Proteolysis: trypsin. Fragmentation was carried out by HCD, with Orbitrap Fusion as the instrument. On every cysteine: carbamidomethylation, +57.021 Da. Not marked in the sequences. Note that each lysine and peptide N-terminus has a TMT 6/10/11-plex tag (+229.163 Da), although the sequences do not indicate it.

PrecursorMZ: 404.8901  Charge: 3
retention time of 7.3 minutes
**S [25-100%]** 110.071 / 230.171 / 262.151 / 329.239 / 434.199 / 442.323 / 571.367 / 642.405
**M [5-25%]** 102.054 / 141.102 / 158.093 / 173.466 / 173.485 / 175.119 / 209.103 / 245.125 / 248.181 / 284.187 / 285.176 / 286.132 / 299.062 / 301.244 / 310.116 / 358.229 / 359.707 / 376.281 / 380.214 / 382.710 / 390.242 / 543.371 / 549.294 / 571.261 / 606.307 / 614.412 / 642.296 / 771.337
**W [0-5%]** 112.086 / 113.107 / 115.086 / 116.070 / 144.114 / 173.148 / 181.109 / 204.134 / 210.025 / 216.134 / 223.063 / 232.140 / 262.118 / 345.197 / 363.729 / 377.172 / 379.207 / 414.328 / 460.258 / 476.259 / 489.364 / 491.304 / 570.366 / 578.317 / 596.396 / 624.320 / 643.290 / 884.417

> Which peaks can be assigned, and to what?
102.054: imm E, 110.071: imm H, 112.086: imm R-NH3, 158.093: y1-NH3, 175.119: y1, 181.109: int(AH-CO), 209.103: int(AH), 230.171: whole tag, 245.125: y2-NH3, 262.151: y2, 286.132: y5++, 301.244: a1, 310.116: int(HGD), 329.239: b1, 414.328: a2, 434.199: y4, 442.323: b2, 476.259: b7++, 543.371: a3, 571.261: y5, 571.367: b3, 614.412: a4, 642.296: y6, 642.405: b4, 771.337: y7, 884.417: y8

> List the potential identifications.
VIEAHGDSR
ID confidence: confident, 99%
Alternatives: none in contention

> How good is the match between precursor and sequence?
Referenced to the computed m/z of 404.8893, the error is +1.9 ppm.

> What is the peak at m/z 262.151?
m/z 262.151: y2, the last 2 residues (SR), charge 1+.

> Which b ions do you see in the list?
b1, b2, b3, b4 and b7.